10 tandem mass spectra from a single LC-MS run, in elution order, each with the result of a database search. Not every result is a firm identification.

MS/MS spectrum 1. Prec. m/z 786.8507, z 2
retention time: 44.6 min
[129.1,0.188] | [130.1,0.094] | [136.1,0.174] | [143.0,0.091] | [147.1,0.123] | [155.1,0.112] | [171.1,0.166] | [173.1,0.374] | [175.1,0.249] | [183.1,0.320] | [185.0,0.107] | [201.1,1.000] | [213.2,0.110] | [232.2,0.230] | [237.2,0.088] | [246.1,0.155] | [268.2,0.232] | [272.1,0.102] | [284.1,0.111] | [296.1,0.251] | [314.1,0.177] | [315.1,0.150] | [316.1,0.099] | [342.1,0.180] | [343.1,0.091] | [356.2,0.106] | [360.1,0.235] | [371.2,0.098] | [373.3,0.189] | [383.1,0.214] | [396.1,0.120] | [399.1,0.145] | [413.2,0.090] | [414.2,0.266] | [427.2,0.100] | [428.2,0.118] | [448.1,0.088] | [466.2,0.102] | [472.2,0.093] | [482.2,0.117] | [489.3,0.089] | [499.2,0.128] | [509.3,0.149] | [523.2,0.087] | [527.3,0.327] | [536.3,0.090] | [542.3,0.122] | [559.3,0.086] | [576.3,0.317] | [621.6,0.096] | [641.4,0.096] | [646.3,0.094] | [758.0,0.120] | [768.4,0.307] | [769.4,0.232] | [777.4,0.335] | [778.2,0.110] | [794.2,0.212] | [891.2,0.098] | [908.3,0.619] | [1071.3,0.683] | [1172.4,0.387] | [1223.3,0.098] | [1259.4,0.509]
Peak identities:
  175.1 y(1)
  246.1 y(2)
  360.1 y(3)
  489.3 y(4)
  576.3 y(5)
  794.2 y(6)
  908.3 y(7)
  1071.3 y(8)
  536.3 y(8)^2
  1172.4 y(9)
  1259.4 y(10)
  201.1 b(2)
  314.1 b(3)
  342.1 y(3)-H2O
  891.2 y(7)-NH3
  527.3 y(8)-H2O^2
  183.1 b(2)-H2O
  296.1 b(3)-H2O
  383.1 b(4)-H2O
  173.1 a(2)
  373.3 a(4)
  777.4 prec-H2O^2
  136.1 immonium Y
Likeliest peptide: EAISTYNW[Dioxidation]SENAR
Assignment confidence: 90%

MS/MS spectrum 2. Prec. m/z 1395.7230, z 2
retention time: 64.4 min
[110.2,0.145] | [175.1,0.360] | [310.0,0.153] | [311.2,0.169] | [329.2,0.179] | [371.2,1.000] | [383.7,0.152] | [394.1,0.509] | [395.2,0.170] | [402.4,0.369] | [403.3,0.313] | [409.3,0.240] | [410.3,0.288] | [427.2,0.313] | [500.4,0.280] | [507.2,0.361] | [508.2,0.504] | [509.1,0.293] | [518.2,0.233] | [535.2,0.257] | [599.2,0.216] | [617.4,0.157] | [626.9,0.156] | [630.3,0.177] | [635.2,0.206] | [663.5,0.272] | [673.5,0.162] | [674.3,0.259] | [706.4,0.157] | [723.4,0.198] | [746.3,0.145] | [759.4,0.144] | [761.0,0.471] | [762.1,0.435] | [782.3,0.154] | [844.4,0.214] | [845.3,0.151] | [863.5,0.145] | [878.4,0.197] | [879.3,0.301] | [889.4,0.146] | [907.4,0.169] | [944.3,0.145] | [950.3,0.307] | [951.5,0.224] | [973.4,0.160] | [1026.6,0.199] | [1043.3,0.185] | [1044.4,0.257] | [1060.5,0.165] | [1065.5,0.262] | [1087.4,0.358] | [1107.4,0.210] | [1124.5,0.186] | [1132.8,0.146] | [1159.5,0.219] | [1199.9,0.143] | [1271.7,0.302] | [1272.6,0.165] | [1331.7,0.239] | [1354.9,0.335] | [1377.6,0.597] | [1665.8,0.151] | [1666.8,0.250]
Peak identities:
  175.1 y(1)
  371.2 y(3)
  500.4 y(4)
  663.5 y(5)
  863.5 y(7)
  950.3 y(8)
  1087.4 y(9)
  1271.7 y(11)
  1665.8 y(15)
  1132.8 y(20)^2
  427.2 b(4)
  673.5 b(6)
  1124.5 b(10)
  310.0 b(3)-H2O
  311.2 b(3)-NH3
  409.3 b(4)-H2O
  410.3 b(4)-NH3
  508.2 b(5)-H2O
  907.4 b(8)-H2O
  1107.4 b(10)-NH3
  782.3 a(7)
  110.2 immonium H
  951.5 y(8) iso1
  1272.6 y(11) iso1
Likeliest peptide: QAQVVM[Oxidation]HDQAPALIIAHSTVYEPVR isolated at M+1
Assignment confidence: 99%

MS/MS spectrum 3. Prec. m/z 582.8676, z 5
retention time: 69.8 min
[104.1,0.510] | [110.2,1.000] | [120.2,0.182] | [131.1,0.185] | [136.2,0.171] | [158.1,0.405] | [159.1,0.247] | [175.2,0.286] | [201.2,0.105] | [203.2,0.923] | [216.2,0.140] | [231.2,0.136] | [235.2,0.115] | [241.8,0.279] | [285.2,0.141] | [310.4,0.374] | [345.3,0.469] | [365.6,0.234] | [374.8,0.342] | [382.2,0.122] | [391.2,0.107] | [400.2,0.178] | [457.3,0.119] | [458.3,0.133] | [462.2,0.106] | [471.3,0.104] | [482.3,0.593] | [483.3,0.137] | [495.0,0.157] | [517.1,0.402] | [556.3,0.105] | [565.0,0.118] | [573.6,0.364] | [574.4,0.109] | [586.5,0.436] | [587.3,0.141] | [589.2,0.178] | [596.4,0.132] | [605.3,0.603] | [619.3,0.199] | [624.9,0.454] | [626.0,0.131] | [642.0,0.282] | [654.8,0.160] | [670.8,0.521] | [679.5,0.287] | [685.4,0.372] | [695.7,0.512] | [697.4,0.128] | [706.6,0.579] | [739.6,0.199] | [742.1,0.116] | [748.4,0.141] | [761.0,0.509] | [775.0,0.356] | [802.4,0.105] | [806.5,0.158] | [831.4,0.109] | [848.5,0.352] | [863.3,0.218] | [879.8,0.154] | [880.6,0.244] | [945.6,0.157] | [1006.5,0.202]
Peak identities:
  175.2 y(1)
  345.3 y(3)
  482.3 y(4)
  241.8 y(4)^2
  619.3 y(5)
  310.4 y(5)^2
  748.4 y(6)
  374.8 y(6)^2
  863.3 y(7)
  596.4 y(10)^2
  706.6 y(12)^2
  775.0 y(13)^2
  517.1 y(13)^3
  945.6 y(16)^2
  761.0 y(19)^3
  806.5 y(20)^3
  231.2 b(2)
  203.2 a(2)
  624.9 b(10)^2 or y(11)^2
  831.4 b(13)^2 or y(14)^2
  104.1 immonium M
  110.2 immonium H
  120.2 immonium F
  136.2 immonium Y
  483.3 y(4) iso1
Likeliest peptide: MVDFHGWM[Oxidation]MPLHYGSQLDEHHAVR isolated at M+1
Assignment confidence: 65%
Not ruled out: MVDFHGWMM[Oxidation]PLHYGSQLDEHHAVR isolated at M+1, probability 15%; M[Oxidation]VDFHGWMMPLHYGSQLDEHHAVR isolated at M+1, probability 15%
The doubt is over which residue is modified.

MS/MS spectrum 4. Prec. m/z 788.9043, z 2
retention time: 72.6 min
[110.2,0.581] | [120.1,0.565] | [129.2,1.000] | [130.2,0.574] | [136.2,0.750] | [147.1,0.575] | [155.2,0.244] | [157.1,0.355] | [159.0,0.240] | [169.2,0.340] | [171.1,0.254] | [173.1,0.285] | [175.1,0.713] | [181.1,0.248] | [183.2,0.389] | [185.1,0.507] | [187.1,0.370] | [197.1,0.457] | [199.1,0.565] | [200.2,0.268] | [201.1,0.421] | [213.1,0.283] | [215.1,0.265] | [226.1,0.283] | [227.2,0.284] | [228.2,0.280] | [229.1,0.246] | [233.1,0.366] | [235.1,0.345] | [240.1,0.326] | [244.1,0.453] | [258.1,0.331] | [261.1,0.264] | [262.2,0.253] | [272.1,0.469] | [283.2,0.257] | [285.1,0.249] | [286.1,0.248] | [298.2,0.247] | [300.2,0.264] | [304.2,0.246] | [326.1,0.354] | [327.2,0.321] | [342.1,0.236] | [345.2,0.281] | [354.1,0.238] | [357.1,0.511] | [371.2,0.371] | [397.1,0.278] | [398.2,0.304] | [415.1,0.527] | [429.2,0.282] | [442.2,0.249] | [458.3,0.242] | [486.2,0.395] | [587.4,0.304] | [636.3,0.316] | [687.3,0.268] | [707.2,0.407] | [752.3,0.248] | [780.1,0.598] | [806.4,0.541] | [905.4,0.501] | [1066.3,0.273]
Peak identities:
  175.1 y(1)
  371.2 y(3)
  442.2 y(4)
  636.3 y(6)
  707.2 y(7)
  806.4 y(8)
  905.4 y(9)
  300.2 b(2)
  415.1 b(3)
  486.2 b(4)
  157.1 y(1)-H2O
  397.1 b(3)-H2O
  272.1 a(2)
  354.1 y(3)-NH3 or y(7)^2
  780.1 prec-H2O^2
  110.2 immonium H
  159.0 immonium W
Likeliest peptide: [Acetyl]-AWDAWVVAGHAPVR
Assignment confidence: 80%

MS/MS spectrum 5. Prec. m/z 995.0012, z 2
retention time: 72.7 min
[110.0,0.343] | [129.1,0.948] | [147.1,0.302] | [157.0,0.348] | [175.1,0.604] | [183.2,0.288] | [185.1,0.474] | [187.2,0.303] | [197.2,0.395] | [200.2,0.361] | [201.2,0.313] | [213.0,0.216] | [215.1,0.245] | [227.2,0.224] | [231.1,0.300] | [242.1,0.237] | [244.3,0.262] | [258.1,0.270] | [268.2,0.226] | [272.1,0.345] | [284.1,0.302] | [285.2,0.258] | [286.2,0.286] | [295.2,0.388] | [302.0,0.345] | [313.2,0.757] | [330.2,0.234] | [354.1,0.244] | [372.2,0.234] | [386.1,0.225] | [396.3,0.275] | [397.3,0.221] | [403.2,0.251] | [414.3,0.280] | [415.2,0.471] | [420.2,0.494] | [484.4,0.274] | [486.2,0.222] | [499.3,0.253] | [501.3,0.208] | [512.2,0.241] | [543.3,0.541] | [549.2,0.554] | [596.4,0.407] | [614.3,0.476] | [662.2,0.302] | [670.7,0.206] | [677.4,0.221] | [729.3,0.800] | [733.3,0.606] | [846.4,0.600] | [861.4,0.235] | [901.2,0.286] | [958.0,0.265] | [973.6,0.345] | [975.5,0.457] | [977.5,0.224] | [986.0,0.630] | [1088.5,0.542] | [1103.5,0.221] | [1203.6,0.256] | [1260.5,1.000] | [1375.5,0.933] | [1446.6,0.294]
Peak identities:
  175.1 y(1)
  420.2 y(3)
  549.2 y(4)
  662.2 y(5)
  733.3 y(6)
  846.4 y(7)
  975.5 y(8)
  1088.5 y(9)
  1203.6 y(10)
  1260.5 y(11)
  1375.5 y(12)
  1446.6 y(13)
  200.2 b(2)
  313.2 b(3)
  414.3 b(4)
  543.3 b(5)
  614.3 b(6)
  729.3 b(7)
  901.2 b(9)
  157.0 y(1)-H2O
  403.2 y(3)-NH3
  183.2 b(2)-NH3
  295.2 b(3)-H2O
  396.3 b(4)-H2O
  596.4 b(6)-H2O
  386.1 a(4)
  986.0 prec-H2O^2
Likeliest peptide: KALTEAN[Deamidated]GDIELAIENMR
Assignment confidence: 99%

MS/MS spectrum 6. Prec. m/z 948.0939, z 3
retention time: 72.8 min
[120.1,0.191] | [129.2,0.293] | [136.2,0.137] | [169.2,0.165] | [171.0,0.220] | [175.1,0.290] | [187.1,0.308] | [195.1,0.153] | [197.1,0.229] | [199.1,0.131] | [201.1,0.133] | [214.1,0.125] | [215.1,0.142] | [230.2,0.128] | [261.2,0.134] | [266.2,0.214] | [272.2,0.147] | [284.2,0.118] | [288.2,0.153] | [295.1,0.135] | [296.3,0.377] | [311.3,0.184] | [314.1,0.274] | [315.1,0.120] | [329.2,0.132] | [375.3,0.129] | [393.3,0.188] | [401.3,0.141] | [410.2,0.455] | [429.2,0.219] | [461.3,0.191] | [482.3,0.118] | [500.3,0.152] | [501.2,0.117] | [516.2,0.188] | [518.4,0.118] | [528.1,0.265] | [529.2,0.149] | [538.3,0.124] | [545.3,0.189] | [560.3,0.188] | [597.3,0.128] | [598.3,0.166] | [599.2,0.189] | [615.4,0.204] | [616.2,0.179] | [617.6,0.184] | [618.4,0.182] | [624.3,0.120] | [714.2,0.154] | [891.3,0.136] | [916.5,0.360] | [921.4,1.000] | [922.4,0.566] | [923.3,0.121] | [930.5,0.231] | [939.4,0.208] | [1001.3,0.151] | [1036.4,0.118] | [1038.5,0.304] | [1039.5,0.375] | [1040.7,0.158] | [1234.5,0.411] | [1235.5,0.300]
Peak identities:
  175.1 y(1)
  375.3 y(3)
  560.3 y(5)
  921.4 y(8)
  461.3 y(8)^2
  1036.4 y(9)
  195.1 b(2)
  266.2 b(3)
  429.2 b(4)
  215.1 b(4)^2
  528.1 b(5)
  599.2 b(6)
  714.2 b(7)
  1001.3 b(10)
  624.3 b(12)^2
  500.3 a(5)
  1234.5 y(11) or b(23)^2
  120.1 immonium F
  136.2 immonium Y
  922.4 y(8) iso1
Likeliest peptide: GHAYVADN[Deamidated]GDVM[Oxidation]FDVPTDPTYGQLSR
Assignment confidence: 90%

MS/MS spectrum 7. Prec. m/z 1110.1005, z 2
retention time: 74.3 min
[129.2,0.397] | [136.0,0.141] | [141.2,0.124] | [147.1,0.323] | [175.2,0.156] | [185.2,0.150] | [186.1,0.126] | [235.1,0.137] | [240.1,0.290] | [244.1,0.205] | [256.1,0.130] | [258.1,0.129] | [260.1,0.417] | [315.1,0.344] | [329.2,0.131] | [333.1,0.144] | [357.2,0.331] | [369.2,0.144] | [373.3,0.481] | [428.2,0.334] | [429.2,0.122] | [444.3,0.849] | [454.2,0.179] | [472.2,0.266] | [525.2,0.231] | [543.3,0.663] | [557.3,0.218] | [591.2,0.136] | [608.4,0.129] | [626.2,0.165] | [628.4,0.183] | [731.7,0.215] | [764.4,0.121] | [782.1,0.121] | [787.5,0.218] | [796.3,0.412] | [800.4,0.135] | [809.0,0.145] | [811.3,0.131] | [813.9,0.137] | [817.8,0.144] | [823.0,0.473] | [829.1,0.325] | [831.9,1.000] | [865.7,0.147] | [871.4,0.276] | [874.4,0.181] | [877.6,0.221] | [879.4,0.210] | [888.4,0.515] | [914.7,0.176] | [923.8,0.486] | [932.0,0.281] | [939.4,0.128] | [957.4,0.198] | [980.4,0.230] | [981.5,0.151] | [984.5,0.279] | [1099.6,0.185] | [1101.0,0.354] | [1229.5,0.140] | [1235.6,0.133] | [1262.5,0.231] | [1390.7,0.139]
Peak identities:
  147.1 y(1)
  260.1 y(2)
  373.3 y(3)
  444.3 y(4)
  557.3 y(5)
  628.4 y(6)
  871.4 y(8)
  984.5 y(9)
  1099.6 y(10)
  1262.5 y(11)
  1390.7 y(12)
  874.4 y(15)^2
  932.0 y(16)^2
  258.1 b(2)
  357.2 b(3)
  472.2 b(4)
  543.3 b(5)
  957.4 b(8)
  1235.6 b(10)
  796.3 b(13)^2
  831.9 b(14)^2
  888.4 b(15)^2
  980.4 b(17)^2
  240.1 b(2)-H2O
  454.2 b(4)-H2O
  525.2 b(5)-H2O
  626.2 b(6)-H2O
  939.4 b(8)-H2O
  329.2 a(3)
  1101.0 prec-H2O^2
  136.0 immonium Y
Likeliest peptide: EKVDATK[Carbamidomethyl]QYDINEAIALLK
Assignment confidence: 75%

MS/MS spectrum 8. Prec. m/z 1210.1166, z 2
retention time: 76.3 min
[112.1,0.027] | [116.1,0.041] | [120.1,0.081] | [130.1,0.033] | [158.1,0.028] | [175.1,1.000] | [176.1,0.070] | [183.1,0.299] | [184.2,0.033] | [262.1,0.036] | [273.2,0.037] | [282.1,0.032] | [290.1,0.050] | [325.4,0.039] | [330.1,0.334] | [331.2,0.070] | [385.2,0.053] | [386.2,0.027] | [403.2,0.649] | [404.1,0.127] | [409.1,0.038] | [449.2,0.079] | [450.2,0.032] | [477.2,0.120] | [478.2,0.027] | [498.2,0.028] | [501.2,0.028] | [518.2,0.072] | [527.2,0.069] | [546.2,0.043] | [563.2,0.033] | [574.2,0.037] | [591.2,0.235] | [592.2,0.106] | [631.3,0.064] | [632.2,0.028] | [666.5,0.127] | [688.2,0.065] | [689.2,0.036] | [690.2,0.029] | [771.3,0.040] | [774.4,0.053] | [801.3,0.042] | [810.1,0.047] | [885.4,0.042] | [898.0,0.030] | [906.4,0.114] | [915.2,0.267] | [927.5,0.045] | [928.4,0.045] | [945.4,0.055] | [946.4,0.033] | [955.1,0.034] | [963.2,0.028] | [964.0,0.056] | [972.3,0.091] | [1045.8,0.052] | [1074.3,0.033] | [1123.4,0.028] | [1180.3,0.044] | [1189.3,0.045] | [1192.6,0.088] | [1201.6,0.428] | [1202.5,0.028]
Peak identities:
  175.1 y(1)
  290.1 y(2)
  403.2 y(3)
  518.2 y(4)
  631.3 y(5)
  945.4 y(8)
  666.5 y(11)^2
  774.4 y(13)^2
  915.2 y(16)^2
  972.3 y(17)^2
  183.1 b(2)
  330.1 b(3)
  477.2 b(4)
  591.2 b(5)
  688.2 b(6)
  801.3 b(7)
  158.1 y(1)-NH3
  385.2 y(3)-H2O
  501.2 y(4)-NH3
  927.5 y(8)-H2O
  574.2 b(5)-NH3
  449.2 a(4)
  563.2 a(5)
  906.4 y(16)-H2O^2 or y(16)-NH3^2
  120.1 immonium F
  404.1 y(3) iso1
  478.2 b(4) iso1
  592.2 b(5) iso1
  632.2 y(5) iso1
  689.2 b(6) iso1
  946.4 y(8) iso1
Likeliest peptide: [Delta:H(2)C(2)]-VGFFNPIASEKEEGTRLDLDR
Assignment confidence: 85%

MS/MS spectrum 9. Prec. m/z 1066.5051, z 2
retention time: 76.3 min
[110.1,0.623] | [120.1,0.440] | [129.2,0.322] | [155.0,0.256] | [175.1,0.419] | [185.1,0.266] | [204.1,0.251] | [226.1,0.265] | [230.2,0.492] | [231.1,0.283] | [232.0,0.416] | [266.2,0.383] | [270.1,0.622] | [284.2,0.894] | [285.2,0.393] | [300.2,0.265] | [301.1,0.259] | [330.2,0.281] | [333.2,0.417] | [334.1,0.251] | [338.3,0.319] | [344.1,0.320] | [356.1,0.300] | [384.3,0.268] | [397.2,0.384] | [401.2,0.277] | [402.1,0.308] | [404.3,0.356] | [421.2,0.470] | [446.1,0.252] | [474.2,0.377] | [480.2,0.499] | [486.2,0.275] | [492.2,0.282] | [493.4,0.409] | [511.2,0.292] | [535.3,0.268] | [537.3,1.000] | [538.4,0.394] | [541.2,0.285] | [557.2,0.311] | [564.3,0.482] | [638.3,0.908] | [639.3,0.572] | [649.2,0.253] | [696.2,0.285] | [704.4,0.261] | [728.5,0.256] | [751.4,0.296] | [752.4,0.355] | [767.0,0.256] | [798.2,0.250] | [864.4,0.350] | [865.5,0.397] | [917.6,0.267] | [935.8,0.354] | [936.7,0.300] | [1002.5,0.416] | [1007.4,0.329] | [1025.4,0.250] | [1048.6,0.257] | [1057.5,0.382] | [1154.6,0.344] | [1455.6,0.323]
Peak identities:
  284.2 y(2)
  480.2 y(4)
  537.3 y(5)
  638.3 y(6)
  751.4 y(7)
  864.4 y(8)
  935.8 y(9)
  232.0 b(2)
  404.3 b(4)
  564.3 b(5)
  129.2 y(1)-H2O
  266.2 y(2)-H2O
  917.6 y(9)-H2O
  204.1 a(2)
  649.2 a(6)
  110.1 immonium H
  120.1 immonium F
  538.4 y(5) iso1
Likeliest peptide: AC[Carbamidomethyl]DGC[Carbamidomethyl]LN[Deamidated]GEFAALITGPVHK isolated at M+1
Assignment confidence: 85%

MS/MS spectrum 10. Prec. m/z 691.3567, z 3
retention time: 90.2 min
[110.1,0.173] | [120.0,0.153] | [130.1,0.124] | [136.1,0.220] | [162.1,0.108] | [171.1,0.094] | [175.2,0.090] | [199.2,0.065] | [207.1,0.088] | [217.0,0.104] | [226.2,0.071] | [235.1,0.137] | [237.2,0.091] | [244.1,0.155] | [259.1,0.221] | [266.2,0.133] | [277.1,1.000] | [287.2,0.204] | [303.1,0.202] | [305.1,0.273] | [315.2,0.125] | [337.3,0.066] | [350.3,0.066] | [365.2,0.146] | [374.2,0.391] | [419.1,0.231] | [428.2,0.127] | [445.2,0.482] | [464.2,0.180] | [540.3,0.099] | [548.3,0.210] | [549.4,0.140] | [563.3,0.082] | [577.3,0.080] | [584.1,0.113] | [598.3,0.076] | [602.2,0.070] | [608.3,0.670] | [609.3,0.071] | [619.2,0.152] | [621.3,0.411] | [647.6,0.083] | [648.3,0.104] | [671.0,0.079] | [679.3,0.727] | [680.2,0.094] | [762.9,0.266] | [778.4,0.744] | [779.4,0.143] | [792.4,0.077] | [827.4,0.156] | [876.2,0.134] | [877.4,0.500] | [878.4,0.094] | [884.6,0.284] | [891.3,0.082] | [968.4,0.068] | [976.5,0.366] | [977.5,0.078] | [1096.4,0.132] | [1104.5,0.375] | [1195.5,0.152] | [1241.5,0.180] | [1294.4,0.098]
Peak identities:
  303.1 y(3)
  374.2 y(4)
  445.2 y(5)
  608.3 y(6)
  679.3 y(7)
  778.4 y(8)
  877.4 y(9)
  976.5 y(10)
  1104.5 y(11)
  621.3 y(12)^2
  671.0 y(13)^2
  762.9 y(15)^2
  827.4 y(16)^2
  884.6 y(17)^2
  305.1 b(2)
  419.1 b(3)
  619.2 b(5)
  968.4 b(8)
  1096.4 b(9)
  1195.5 b(10)
  598.3 b(10)^2
  648.3 b(11)^2
  428.2 y(5)-NH3
  602.2 b(5)-NH3
  130.1 a(1)
  277.1 a(2)
  110.1 immonium H
  120.0 immonium F
  136.1 immonium Y
  609.3 y(6) iso1
  680.2 y(7) iso1
  779.4 y(8) iso1
  878.4 y(9) iso1
  977.5 y(10) iso1
Likeliest peptide: [Acetyl]-DFNEALVHQVVVAYAAGAR
Assignment confidence: 35%

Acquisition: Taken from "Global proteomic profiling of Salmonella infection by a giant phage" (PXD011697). The sample was prepared from Salmonella phage SPN3US. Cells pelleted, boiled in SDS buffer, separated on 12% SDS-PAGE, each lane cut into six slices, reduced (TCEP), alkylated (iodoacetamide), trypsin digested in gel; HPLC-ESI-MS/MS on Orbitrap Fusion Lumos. Peptides were produced with trypsin as the protease. What were the spectra measured on? Orbitrap Fusion Lumos. Low-resolution MS/MS; allow 0.5 m/z on fragment masses.